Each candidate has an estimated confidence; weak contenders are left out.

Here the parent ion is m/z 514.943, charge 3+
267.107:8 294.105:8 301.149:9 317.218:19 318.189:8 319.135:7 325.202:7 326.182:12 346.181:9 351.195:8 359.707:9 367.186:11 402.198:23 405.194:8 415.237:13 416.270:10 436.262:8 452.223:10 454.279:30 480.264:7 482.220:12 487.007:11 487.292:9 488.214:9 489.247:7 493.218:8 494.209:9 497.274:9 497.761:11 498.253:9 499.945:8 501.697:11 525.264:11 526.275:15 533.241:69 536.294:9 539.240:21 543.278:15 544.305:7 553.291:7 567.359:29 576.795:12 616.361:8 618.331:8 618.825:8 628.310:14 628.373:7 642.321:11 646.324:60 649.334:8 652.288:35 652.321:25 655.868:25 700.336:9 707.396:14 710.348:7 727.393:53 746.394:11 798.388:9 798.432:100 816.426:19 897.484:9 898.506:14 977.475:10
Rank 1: MTK(cam)DLVAC(cam)IHGLK
Confidence in the match: 0.70
Also possible: MTKD(cam)LVAC(cam)IHGLK, 0.05
The doubt is over which residue is modified.
Observed mass: 1541.807 Da
Ion assignments for the leading candidate:
317.22 y3 +GLK
454.28 y4 +H
567.36 y5 +I
727.39 y6 +C(cam)
798.43 y7 +A
655.87 y11²⁺
533.24 b4
646.32 b5 +L
816.43 b7 +VA
642.32 b11²⁺
497.27 y9-NH3²⁺
628.31 b5-H2O
618.33 a5
301.15 int K(cam)D
402.20 int TK(cam)D
482.22 int AC(cam)IH

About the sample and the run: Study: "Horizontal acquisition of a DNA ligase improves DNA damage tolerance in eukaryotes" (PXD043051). organism=Adineta vaga. The sample: material: whole animal soluble protein extract. Proteins were subjected to digestion with trypsin. The instrument in this experiment was timsTOF Pro.